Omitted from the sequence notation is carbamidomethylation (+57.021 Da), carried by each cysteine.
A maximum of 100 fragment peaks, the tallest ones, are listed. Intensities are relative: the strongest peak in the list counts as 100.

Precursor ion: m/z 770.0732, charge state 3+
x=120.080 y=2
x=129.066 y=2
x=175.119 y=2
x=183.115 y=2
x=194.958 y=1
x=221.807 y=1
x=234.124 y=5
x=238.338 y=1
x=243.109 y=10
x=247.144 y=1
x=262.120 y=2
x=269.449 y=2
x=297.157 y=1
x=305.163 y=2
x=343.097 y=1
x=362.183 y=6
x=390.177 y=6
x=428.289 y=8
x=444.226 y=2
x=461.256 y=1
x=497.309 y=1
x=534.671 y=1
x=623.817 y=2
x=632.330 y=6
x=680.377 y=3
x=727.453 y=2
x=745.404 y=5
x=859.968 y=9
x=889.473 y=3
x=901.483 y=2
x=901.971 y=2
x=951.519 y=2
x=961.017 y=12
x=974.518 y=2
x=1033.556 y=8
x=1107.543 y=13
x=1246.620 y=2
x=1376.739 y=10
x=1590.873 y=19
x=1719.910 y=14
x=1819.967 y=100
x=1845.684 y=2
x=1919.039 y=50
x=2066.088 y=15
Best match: GANFVTQTLLRPGASDLTGSFR (near certain)
Mods: none | Formula: C101H162N30O32 | Monoisotopic mass: 2307.1971 Da | Cleavages seen: 12 of 21 | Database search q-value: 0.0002 | Protein match: Dolichol-phosphate mannosyltransferase subunit 1 (LOC113494321, A0A7E5VJP1) | Protein's organism: Trichoplusia ni
Peak assignments: y(1) 175.119, y(6) 680.377, y(11) 1107.543, y(12)^2+ 632.330, y(13) 1376.739, y(14)^2+ 745.404, y(15) 1590.873, y(16)^2+ 859.968, y(17) 1819.967, y(18) 1919.039, y(19) 2066.088, y(19)^2+ 1033.556, b(2) 129.066, b(3) 243.109, b(4) 390.177, y(2)-17 305.163, y(12)-17 1246.620, y(12)-17^2+ 623.817, y(17)-18^2+ 901.483, y(17)-17^2+ 901.971, y(18)-17^2+ 951.519, a(4) 362.183, int(NF-28) 234.124, int(FV) 247.144, int(NF) 262.120, imm. F 120.080

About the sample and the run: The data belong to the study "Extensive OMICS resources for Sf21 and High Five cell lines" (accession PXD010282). Species in the dataset: Spodoptera frugiperda and Trichoplusia ni. Sample details: strain: High Five; material: cells; extract: tryptic peptides, high pH reversed-phase prefractionated; method: MaxQuant Andromeda peak list, HCD FTMS. Peptides were generated by digestion with trypsin. Peaks come from MaxQuant's processed lists, in which most multiply charged fragments are given as 1+.